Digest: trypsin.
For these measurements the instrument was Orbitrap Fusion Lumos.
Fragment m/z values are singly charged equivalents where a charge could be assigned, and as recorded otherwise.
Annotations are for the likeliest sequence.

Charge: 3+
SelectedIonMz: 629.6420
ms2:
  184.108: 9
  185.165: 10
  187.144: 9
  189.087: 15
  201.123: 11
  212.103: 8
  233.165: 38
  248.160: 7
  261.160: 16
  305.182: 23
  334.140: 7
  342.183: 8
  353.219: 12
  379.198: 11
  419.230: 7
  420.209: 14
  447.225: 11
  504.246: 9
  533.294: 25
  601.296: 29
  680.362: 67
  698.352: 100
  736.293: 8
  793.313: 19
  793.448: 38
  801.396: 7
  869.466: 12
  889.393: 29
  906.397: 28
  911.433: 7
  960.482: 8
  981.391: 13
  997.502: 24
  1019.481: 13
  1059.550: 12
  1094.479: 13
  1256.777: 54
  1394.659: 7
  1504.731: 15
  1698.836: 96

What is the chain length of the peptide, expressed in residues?
Length: 18 residues.

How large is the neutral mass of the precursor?
Result 1885.904 Da; calc: (m/z − 1.00728) × 3.

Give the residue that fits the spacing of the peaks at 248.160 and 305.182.
A gap of 57.022 fits glycine (G), residue mass 57.021.

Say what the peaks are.
y2 +TK (248.160), y3 +G (305.182), y4 +D (420.209), y5 +L (533.294), y6 +F (680.362), y7 +L (793.448), y14 (1504.731), y15²⁺ +P (801.396), y16 +P (1698.836), b2 +ST (189.087), b10 (981.391), b11 +L (1094.479)

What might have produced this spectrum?
STPPHSDSDGLLFLDGTK
Probability: 0.99
Other contenders: none close

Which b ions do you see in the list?
b2, b10 and b11.

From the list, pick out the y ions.
y2, y3, y4, y5, y6, y7, y14, y15 and y16.

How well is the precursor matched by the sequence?
The deviation from the calculated m/z of 629.6425 is -0.8 ppm.

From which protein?
Exocyst complex component SEC6 (SEC6, P32844), residues 449 to 466.